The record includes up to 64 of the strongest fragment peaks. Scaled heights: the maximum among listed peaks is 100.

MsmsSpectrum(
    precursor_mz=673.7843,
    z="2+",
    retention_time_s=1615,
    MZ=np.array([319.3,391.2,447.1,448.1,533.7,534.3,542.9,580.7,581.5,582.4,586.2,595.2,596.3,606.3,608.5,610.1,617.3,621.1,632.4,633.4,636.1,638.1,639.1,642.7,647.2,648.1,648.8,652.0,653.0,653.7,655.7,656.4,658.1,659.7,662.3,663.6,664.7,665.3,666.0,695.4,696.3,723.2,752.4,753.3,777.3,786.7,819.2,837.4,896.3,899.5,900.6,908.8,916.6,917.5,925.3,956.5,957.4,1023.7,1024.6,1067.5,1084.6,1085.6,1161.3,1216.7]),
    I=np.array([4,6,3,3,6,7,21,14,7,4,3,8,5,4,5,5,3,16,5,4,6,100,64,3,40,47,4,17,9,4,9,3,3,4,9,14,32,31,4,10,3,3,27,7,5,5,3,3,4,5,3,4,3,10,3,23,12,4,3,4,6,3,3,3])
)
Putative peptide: MMQGFGGGFN[+0.9840]SGR
P(correct): 95%
Molecular formula: C56H83N17O18S2 | Theoretical neutral mass: 1345.5543 Da | Precursor error: -0.2 ppm | Matched intensity: 39% | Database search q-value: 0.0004 | Order taken from the database: G8-N10, S11-R13
Marked peaks:
y(6): 638.1
p-H2O++: 664.7
y(8): 752.4
y(10): 956.5
y(11)++: 542.9
y(10) isotope: 957.4
y(7): 695.4
b(5): 595.2
y(8) isotope: 753.3
y(11): 1084.6
b(3): 391.2
y(9): 899.5
y(3): 319.3
y(11)-NH3: 1067.5
y(7) isotope: 696.3
y(11) isotope: 1085.6
y(9) isotope: 900.6

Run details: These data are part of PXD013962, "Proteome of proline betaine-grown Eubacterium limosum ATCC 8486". Sample species: Eubacterium limosum. Sample details: strain: ATCC 8486; material: cells; medium: defined medium with 50 mM proline betaine; treatment: growth substrate proline betaine. Protein digestion was performed with trypsin. Source instrument: Orbitrap Fusion. Low-resolution MS/MS; allow 0.5 m/z on fragment masses.